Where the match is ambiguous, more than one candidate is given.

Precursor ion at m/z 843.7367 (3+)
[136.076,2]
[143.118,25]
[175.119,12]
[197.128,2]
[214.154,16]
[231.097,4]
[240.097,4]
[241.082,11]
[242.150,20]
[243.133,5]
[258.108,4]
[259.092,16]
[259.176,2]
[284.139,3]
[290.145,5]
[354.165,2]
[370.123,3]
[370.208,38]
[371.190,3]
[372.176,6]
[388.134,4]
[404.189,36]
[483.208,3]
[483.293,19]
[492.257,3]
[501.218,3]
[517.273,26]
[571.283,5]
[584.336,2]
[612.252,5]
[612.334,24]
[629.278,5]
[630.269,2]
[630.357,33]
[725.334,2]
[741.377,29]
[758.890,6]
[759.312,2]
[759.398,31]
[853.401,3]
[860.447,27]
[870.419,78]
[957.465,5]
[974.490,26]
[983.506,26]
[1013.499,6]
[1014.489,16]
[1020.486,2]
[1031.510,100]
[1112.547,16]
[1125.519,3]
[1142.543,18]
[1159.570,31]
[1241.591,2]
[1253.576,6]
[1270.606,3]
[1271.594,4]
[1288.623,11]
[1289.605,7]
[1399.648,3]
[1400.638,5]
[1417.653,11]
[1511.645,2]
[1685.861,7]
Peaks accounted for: {"y1 +R": 175.119, "y2 +D": 290.145, "y3 +N": 404.189, "y4 +I": 517.273, "y5 +L": 630.357, "y6 +E": 759.398, "y7 +T": 860.447, "y8 +N": 974.490, "y9 +G": 1031.510, "y10 +Q": 1159.570, "y11 +E": 1288.623, "y12 +E": 1417.653, "b2 +[+57.0215]-IA": 242.150, "b3 +Q": 370.208, "b4 +L": 483.293, "b5 +E": 612.334, "b6 +E": 741.377, "b7 +E": 870.419, "b8 +L": 983.506, "b9 +E": 1112.547, "b10 +E": 1241.591, "y8-NH3": 957.465, "y9-H2O": 1013.499, "y9-NH3": 1014.489, "y10-NH3": 1142.543, "y10-H2O²⁺": 571.283, "y11-H2O": 1270.606, "y11-NH3": 1271.594, "y12-H2O": 1399.648, "y12-NH3": 1400.638, "b7-NH3": 853.401, "a1": 143.118, "a2": 214.154, "a5": 584.336, "int TE": 231.097, "int EQ-H2O": 240.097, "int EE-H2O": 241.082, "int LE": 243.133, "int EQ": 258.108, "int EE": 259.092, "int LEE-H2O": 354.165, "int EEE-H2O": 370.123, "int QLE": 371.190, "int LEE": 372.176, "int EEE": 388.134, "int LEEE": 501.218}
Leading candidate: [+57.0215]-IAQLEEELEEEQGNTELINDR
Est. probability: 0.75

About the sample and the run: This one is from Homo sapiens. The sample: strain: Jurkat T cells with Raji B cells; material: cell lysate; extract: Strep-Tactin affinity purification of PD-1 complexes. Cleaved with trypsin. Run on Orbitrap Fusion Lumos. These are deconvoluted peaks, so an ion of higher charge, the precursor included, can appear at its 1+ m/z.